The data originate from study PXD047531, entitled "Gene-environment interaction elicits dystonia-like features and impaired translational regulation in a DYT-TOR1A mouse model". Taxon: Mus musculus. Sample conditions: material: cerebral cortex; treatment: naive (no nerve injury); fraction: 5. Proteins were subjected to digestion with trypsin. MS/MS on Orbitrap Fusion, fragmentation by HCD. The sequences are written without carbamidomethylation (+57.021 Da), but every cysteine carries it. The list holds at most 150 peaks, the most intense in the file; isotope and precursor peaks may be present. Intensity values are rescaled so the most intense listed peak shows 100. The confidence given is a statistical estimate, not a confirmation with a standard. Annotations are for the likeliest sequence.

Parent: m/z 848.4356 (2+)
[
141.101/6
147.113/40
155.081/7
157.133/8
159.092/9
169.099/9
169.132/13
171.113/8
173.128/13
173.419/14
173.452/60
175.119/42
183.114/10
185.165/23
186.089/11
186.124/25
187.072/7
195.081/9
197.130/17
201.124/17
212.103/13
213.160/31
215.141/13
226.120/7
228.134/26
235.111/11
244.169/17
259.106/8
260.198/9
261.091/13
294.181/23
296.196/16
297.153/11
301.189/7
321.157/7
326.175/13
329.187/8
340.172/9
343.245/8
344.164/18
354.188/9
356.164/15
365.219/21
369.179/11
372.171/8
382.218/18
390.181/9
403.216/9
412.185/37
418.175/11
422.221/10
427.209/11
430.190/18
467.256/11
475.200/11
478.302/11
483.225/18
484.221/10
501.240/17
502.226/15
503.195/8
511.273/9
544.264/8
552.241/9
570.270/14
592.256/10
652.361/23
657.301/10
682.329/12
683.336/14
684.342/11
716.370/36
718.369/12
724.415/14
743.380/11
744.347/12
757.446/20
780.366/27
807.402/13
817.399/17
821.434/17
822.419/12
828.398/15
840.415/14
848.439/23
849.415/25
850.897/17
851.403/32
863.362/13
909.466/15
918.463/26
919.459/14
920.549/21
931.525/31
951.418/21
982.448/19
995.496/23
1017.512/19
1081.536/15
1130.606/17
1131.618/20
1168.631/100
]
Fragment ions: 147.11 -> y1 +K; 294.18 -> y2 +F; 365.22 -> y3 +A; 478.30 -> y4 +L; 724.42 -> y6 +VM(+15.99); 187.07 -> b2 +EG; 430.19 -> b4 +KD; 931.53 -> y9-CH4SO; 297.15 -> b3-H2O; 412.19 -> b4-H2O; 483.23 -> b5-H2O; 683.34 -> b7-H2O; 848.44 -> parent^2+; 684.34 -> b7-H2O iso1
Top hit: EGKDASLSSPVM(+15.99)LAFK (90%)
Modified residues: oxidation on M12 | Formula: C74H122N18O25S | Cleavages seen: 7 of 15 | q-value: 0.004 | Species: Mus musculus | Measured neutral mass: 1694.857 Da